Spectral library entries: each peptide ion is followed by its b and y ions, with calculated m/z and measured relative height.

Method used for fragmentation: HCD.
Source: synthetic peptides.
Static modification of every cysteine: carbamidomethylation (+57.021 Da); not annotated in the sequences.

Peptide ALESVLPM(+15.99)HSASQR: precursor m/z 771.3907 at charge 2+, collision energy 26
175.119	7	y1
185.128	8	b2
314.171	6	b3
390.210	2	y3
401.203	7	b4
461.247	2	y4
465.217	13	y8++
500.271	18	b5
521.759	14	y9++
548.279	6	y5
571.293	2	y10++
613.356	8	b6
614.809	14	y11++
679.330	14	y12++
685.338	8	y6
735.872	2	y13++
832.373	1	y7
857.444	19	b8
929.426	100	y8
1042.510	27	y9
1081.535	2	b10
1141.578	2	y10
1228.610	5	y11
1357.653	2	y12

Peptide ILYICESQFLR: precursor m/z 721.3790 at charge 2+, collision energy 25
175.119	10	y1
227.175	57	b2
288.203	6	y2
390.239	60	b3
435.271	10	y3
470.221	15	y7++
503.323	11	b4
526.763	11	y8++
563.330	6	y4
608.295	52	y9++
650.362	21	y5
663.353	3	b5
664.837	11	y10++
779.405	24	y6
792.396	3	b6
879.428	1	b7
939.435	100	y7
1007.487	2	b8
1052.519	50	y8
1154.555	2	b9
1215.583	52	y9
1328.667	3	y10

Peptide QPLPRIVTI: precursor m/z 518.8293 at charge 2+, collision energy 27
132.102	50	y1
226.119	1	b2
233.150	100	y2
332.218	3	y3
339.203	7	b3
349.732	7	y6++
436.255	1	b4
453.282	35	b8++
454.800	4	y8++
601.403	4	y5
698.456	59	y6
804.509	3	b7
811.540	34	y7
905.557	3	b8
908.593	4	y8

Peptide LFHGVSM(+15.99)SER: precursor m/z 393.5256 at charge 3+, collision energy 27
175.119	22	y1
196.100	3	y3++
261.160	4	b2
269.618	4	y4++
304.162	18	y2
313.134	9	y5++
321.174	2	b6++
391.194	100	y3
398.219	15	b3
455.240	18	b4
459.709	22	y8++
533.243	17	y9++
538.229	14	y4
554.309	17	b5
625.261	16	y5
641.341	11	b6
724.329	2	y6
781.351	15	y7

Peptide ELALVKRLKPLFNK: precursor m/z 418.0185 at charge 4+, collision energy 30
147.113	12	y1
261.156	12	y2
309.684	22	y5++
381.917	9	y9+++
408.224	16	y3
414.940	40	y10+++
452.634	51	y11+++
470.306	4	b12+++
476.313	100	y12+++
508.324	10	y8++
514.008	3	y13+++
521.308	6	y4
572.372	23	y9++
618.361	22	y5
621.906	41	y10++
678.448	8	y11++
713.966	3	y12++

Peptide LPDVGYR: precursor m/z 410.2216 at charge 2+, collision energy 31
175.119	6	y1
211.144	3	b2
326.171	3	b3
338.182	2	y2
353.680	100	y6++
395.204	23	y3
494.272	61	y4
609.299	82	y5
706.352	49	y6

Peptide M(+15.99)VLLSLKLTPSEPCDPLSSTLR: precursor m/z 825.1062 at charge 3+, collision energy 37
175.119	35	y1
247.111	22	b2
360.195	32	b3
473.279	4	b4
476.283	6	y4
563.315	16	y5
573.285	6	y10++
676.399	7	y6
773.452	100	y7
888.479	8	y8
1048.509	9	y9
1145.562	24	y10
1458.689	9	y13
1559.737	4	y14

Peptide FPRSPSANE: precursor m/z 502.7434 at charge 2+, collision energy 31
148.060	42	y1
262.103	29	y2
333.140	4	y3
336.677	12	b6++
372.195	7	b7++
401.230	10	b3
429.209	7	y8++
488.262	10	b4
672.346	32	b6
743.383	100	b7
760.358	13	y7
857.426	77	b8

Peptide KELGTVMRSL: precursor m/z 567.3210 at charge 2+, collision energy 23
763.413	50	y7
876.497	100	y8
1005.540	100	y9